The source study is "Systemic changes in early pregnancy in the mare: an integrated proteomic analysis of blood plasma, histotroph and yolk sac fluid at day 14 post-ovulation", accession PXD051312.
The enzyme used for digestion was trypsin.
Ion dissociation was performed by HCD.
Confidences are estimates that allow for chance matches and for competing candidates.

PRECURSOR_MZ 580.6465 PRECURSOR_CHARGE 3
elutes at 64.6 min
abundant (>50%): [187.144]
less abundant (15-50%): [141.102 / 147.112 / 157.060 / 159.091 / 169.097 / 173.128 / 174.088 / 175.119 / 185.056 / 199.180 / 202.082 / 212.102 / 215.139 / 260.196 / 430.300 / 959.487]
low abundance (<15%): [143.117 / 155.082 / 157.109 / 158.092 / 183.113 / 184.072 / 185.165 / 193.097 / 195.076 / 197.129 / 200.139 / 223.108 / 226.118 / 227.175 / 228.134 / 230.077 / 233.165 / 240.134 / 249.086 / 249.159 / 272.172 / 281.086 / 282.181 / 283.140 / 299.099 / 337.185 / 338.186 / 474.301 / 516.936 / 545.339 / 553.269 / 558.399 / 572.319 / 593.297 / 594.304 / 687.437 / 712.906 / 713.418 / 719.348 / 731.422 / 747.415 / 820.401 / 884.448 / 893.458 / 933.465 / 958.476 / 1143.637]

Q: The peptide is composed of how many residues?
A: Residue count: 16.

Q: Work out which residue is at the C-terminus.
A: K, that is, lysine.

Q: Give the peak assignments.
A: y1 147.11; a2 174.09; b2-H2O 184.07; b2-NH3 185.06; y3++ 187.14; b2 202.08; y2 260.20; int(PAL) 282.18; int(NPA) 283.14; b3-NH3 299.10; y4 430.30; y5 558.40; y10++ 572.32; y6 687.44; y13++ 712.91; y10 1143.64

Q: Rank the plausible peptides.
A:
1. NSNPALNDNLEKGLLK, probability 0.99

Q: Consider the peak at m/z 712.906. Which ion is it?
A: What appears at m/z 712.906 is y13++, namely the last 13 residues (PALNDNLEKGLLK), charge 2+.

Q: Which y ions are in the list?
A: y1, y2, y3, y4, y5, y6, y10 and y13.

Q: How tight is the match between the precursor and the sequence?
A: m/z calculated: 580.6477. Resulting error: -2.1 ppm.